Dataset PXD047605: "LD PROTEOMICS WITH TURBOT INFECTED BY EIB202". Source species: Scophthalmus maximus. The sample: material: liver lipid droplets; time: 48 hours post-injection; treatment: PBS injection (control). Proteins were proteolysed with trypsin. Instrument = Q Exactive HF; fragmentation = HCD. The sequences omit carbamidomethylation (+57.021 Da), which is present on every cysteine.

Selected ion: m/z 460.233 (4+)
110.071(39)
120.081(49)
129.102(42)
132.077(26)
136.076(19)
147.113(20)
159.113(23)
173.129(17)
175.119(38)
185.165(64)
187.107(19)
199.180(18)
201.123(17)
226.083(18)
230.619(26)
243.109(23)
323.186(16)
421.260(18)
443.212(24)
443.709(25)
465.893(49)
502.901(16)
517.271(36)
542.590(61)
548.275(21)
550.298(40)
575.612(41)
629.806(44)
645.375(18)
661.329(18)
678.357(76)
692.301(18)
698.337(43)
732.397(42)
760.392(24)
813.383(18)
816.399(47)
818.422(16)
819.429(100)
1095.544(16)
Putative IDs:
1. IVTEHYSTFDKDNIR | almost certain
Molecular formula: C81H124N22O27
Calculated monoisotopic mass: 1836.9006 Da
Matched intensity: 50%
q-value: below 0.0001
Fragment annotation: 110.071 (Imm-H); 120.081 (Imm-F); 136.076 (Imm-Y); 173.129 (int VT-CO); 175.119 (y1); 185.165 (a2); 201.123 (int VT); 323.186 (y5 2+); 465.893 (y11 3+); 517.271 (y4); 542.590 (y13 3+); 548.275 (y9 2+); 575.612 (y14 3+); 629.806 (y10 2+); 645.375 (y5); 661.329 (b11 2+); 698.337 (y11 2+); 760.392 (y6); 813.383 (y13 2+); 1095.544 (y9)